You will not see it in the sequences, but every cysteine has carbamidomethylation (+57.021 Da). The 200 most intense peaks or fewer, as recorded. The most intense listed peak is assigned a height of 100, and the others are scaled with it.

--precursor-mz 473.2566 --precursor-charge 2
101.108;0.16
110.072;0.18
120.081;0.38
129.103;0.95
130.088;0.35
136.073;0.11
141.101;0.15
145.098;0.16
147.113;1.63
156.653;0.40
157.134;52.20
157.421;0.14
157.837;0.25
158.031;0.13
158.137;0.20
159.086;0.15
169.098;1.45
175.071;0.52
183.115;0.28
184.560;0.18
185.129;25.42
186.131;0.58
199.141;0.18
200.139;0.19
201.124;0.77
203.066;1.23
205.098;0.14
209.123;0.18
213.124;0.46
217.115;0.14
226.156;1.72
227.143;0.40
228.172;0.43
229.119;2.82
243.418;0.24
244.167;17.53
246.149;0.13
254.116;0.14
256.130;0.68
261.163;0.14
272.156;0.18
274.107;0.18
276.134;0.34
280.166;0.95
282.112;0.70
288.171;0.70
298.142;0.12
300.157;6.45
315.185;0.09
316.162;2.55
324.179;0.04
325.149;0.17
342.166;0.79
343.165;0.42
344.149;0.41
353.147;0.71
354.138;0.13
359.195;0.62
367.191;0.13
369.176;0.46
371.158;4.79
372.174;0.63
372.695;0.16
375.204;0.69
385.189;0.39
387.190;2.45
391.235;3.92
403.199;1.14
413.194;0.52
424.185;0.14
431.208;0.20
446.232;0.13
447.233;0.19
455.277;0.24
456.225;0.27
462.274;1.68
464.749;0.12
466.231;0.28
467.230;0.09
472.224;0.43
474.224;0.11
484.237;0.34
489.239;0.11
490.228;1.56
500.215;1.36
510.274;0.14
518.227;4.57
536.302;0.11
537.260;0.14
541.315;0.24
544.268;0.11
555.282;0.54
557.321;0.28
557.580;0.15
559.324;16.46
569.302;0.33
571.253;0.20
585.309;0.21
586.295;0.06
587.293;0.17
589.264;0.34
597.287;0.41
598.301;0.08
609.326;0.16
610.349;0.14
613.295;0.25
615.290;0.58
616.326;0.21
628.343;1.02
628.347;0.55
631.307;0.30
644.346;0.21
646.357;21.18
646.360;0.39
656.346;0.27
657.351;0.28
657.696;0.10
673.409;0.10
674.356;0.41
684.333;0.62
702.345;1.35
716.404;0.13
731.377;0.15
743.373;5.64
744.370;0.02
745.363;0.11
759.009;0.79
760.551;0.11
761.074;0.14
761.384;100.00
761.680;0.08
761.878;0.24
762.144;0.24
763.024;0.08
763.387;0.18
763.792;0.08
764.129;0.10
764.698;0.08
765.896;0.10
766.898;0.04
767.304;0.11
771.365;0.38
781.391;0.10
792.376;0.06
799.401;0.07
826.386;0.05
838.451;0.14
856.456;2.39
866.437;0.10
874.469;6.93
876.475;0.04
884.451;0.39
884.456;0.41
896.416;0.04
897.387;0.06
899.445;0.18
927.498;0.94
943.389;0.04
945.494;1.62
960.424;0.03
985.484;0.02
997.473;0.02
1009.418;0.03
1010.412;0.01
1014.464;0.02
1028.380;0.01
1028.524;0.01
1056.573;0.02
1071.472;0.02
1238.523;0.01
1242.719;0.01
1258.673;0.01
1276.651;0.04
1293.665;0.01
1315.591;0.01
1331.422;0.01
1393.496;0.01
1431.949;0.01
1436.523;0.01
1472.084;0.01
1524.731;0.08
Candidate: ALDSPAFPK, confident, 99%
Modifications: none
Mass error: +2.0 ppm
Intensity explained: 88%
Bond coverage: 8 of 8
Protein: Lipoprotein (A0A1Z5KX70)
Species: Ornithodoros moubata
Measured neutral mass: 944.499 Da
Residues the ladder does not order: none
What each peak is: 147.113: y1, 244.167: y2, 391.235: y3, 462.274: y4, 559.324: y5, 280.166: y5(2+), 646.357: y6, 761.384: y7, 874.469: y8, 185.129: b2, 300.157: b3, 387.190: b4, 484.237: b5, 555.282: b6, 702.345: b7, 799.401: b8, 129.103: y1-H2O, 130.088: y1-NH3, 226.156: y2-H2O, 227.143: y2-NH3, 628.343: y6-H2O, 743.373: y7-H2O, 856.456: y8-H2O, 369.176: b4-H2O, 466.231: b5-H2O, 684.333: b7-H2O, 781.391: b8-H2O, 157.134: a2, 359.195: a4, 674.356: a7, 464.749: precursor-NH3(2+), 169.098: int PA, 175.071: int DS-CO, 201.124: int LD-CO, 203.066: int DS, 229.119: int LD, 256.130: int SPA, 371.158: int DSPA, 403.199: int SPAF, 101.108: immonium K, 120.081: immonium F, 186.131: b2 iso1, 467.230: b5-H2O iso1, 744.370: y7-H2O iso1

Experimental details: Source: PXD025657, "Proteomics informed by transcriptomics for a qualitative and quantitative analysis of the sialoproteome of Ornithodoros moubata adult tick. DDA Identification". Sample source (organism): Ornithodoros moubata. Sample details: material: saliva; time: adult. The digesting enzyme was trypsin. Instrument = TripleTOF 6600.